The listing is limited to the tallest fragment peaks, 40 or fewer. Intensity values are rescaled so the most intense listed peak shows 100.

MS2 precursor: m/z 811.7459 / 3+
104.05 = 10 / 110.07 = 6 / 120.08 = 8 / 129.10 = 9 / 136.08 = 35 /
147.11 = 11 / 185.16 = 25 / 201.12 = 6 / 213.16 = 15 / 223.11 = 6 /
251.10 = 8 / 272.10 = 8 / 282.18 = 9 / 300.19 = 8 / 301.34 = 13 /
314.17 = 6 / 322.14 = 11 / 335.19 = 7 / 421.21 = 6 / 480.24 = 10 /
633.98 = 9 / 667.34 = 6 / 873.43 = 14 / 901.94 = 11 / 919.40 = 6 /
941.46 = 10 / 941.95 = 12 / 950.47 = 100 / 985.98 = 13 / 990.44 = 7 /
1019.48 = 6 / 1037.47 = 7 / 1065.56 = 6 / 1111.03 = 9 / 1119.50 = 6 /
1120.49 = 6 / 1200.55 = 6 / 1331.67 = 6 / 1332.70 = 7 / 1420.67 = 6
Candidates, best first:
1) VLSYAPGPLDNDMQQLARETSK, 90%
Precursor mass error: +6.3 ppm
Matched intensity: 74%
Backbone bonds with an ion: 9 of 21
Protein: Sepiapterin reductase (Spr, Q64105)
Organism: Mus musculus
Peaks accounted for: 147.11 [y1]; 335.19 [y3]; 1420.67 [y12]; 873.43 [y15 2+]; 901.94 [y16 2+]; 950.47 [y17 2+]; 985.98 [y18 2+]; 1111.03 [y20 2+]; 213.16 [b2]; 300.19 [b3]; 129.10 [y1-H2O]; 941.46 [y17-H2O 2+]; 941.95 [y17-NH3 2+]; 282.18 [b3-H2O]; 185.16 [a2]; 201.12 [int LS]; 223.11 [int SY-CO]; 251.10 [int SY]; 322.14 [int SYA]; 480.24 [int PGPLD]; 104.05 [Imm-M]; 136.08 [Imm-Y]

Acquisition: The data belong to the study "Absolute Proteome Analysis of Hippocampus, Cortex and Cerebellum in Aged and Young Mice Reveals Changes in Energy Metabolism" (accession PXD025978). The sample was taken from Mus musculus. Experimental condition: strain: C57BL/10J; extract: SDS lysate, MED FASP LysC and trypsin digest. The proteins were cleaved with trypsin. MS2 spectra: HCD, acquired on Q Exactive HF.